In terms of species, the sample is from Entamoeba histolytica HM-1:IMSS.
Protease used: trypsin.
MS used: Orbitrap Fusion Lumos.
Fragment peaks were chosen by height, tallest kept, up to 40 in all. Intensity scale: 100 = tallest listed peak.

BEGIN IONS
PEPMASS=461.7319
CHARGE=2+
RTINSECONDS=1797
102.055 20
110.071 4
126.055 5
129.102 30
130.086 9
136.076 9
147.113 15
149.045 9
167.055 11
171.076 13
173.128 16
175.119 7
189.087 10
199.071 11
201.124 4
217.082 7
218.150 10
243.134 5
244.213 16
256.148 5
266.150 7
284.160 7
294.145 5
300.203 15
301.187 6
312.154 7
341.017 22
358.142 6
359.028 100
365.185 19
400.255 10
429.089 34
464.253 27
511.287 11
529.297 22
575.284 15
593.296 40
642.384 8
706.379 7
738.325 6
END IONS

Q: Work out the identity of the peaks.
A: y5 (593.296) | y1-H2O (129.102) | y4 (464.253) | y5-CH4SO (529.297) | a1 (102.055) | y3 (365.185) | y1 (147.113) | y5-H2O (575.284) | b2-H2O (199.071) | a2 (189.087) | y2 (218.150) | y4-CH4SO (400.255) | y1-NH3 (130.086) | y6-CH4SO (642.384) | b2 (217.082) | y6 (706.379) | b3-H2O (312.154) | y3-CH4SO (301.187) | y2-NH3 (201.124)

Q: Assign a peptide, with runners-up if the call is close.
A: ESIEVM[Oxidation]AK
P(correct): 0.99

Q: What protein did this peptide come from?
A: small monomeric GTPase (EHI_146180, C4M3R0), residues 142 to 149.